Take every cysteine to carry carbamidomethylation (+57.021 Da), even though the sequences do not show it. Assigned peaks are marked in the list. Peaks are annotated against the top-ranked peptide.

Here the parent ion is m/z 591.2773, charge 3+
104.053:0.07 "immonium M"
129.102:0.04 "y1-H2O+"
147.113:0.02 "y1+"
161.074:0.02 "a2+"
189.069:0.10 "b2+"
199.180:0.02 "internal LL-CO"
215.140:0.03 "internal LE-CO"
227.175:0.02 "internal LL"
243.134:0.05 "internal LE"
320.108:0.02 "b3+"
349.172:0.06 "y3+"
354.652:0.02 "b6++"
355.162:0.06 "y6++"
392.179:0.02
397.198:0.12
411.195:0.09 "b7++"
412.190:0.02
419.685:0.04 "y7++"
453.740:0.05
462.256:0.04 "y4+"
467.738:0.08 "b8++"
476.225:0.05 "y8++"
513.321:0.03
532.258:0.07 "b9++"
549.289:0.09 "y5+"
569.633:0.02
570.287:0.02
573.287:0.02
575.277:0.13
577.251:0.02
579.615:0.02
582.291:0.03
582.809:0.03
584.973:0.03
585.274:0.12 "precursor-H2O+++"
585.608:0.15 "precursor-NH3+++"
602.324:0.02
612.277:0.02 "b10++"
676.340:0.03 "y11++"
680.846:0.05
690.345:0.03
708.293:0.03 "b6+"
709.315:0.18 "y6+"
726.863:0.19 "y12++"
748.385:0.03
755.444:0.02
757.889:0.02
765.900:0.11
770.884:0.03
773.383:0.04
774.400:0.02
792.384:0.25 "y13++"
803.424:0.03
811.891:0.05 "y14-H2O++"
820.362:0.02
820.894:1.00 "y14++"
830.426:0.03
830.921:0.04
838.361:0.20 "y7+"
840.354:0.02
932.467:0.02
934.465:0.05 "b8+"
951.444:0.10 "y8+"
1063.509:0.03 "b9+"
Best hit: MGMTRMLLECSLSDK
Probability correct: 0.99
Formula: C71H126N20O24S4
Monoisotopic mass: 1770.8137 Da
Precursor mass error: -2.0 ppm
Cleavages seen: 12 of 14

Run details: Sample conditions: run type: standard. Fragmentation was done with HCD. No biological sample was used; the peptides were synthesised.